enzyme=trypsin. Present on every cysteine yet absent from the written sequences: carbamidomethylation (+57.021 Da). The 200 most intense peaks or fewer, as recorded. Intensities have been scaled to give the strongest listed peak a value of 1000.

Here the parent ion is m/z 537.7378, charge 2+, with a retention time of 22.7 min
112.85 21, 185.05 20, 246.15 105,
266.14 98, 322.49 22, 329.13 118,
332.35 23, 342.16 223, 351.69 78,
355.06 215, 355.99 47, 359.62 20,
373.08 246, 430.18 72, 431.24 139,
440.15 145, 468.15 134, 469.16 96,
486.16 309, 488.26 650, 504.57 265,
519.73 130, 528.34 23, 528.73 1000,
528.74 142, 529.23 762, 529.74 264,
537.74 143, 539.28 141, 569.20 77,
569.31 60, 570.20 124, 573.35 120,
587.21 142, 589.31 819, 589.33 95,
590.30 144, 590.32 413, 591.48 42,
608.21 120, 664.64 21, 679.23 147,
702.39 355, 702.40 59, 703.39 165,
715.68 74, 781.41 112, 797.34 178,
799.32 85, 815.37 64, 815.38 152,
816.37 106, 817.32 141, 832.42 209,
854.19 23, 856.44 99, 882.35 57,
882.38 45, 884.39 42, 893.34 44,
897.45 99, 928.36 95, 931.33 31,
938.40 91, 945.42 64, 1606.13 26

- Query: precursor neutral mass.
  Take the m/z, subtract 1.00728, multiply what remains by 2, and you get 1073.461 Da.

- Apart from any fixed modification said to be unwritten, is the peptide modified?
  Yes. To be listed: phosphorylation on Y2.

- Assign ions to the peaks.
  y3 +FHK 431.24; y4 +G 488.26; y5 +T 589.31; y6 +L 702.39; y7 +Y[Phospho] 945.42; b2 +EY[Phospho] 373.08; b4 +LT 587.21; b7 +GFH 928.36; b2-H2O 355.06; b3-H2O 468.15; b4-H2O 569.20; parent-H2O^2 528.73; parent^2 537.74; int. GFH 342.16; parent-H2O^2+i 529.23; y5+i 590.32; y6+i 703.39

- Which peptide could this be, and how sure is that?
  EY[Phospho]LTGFHK (prob. 0.99)

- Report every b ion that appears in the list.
  b2, b4 and b7.

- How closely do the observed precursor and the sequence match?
  The m/z calculates to 537.7364, so the error is +2.5 ppm.

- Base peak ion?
  m/z 528.73 is labelled parent-H2O^2, which refers to the whole peptide after loss of water.

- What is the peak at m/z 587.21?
  m/z 587.21 is assigned as b4, that is, the first 4 residues (EYLT), charge 1+.